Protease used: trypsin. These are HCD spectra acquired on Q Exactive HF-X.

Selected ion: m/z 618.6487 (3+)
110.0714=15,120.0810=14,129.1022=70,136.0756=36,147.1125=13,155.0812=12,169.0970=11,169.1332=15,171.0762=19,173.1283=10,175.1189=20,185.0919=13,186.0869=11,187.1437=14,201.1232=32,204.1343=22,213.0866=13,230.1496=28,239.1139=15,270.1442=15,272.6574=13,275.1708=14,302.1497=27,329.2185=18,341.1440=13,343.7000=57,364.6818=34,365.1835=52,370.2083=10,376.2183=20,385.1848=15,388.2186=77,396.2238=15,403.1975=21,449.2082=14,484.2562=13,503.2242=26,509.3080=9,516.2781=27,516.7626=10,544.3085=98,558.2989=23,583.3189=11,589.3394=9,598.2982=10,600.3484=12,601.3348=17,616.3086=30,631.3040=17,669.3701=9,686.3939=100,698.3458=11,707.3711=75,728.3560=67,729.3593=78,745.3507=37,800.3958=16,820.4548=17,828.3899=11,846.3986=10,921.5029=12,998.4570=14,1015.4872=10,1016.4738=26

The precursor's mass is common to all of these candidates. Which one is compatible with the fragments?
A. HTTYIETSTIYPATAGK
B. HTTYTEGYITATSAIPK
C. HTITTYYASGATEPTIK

Best fit: A
The counts of b and y ions that match are 14 for A, 3 for B and 2 for C.

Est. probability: 99%
Marked peaks: y1 (147.1125); y2 (204.1343); y3 (275.1708); y4 (376.2183); y6 (544.3085); y6^2+ (272.6574); y7 (707.3711); y8 (820.4548); y9 (921.5029); b2 (239.1139); b4 (503.2242); b5 (616.3086); b6 (745.3507); b7 (846.3986); y1-18 (129.1022); b5-18 (598.2982); b7-18 (828.3899); b9-18 (1016.4738); internal PAT (270.1442); imm(H) (110.0714); imm(Y) (136.0756)
Another precursor seems to contribute: TKVPGIQLGSAAPDGAPSGK/3 at m/z 617.67, with b2 (230.1496); b3 (329.2185); y4 (388.2186); y6 (516.2781); y7 (631.3040); y8 (728.3560)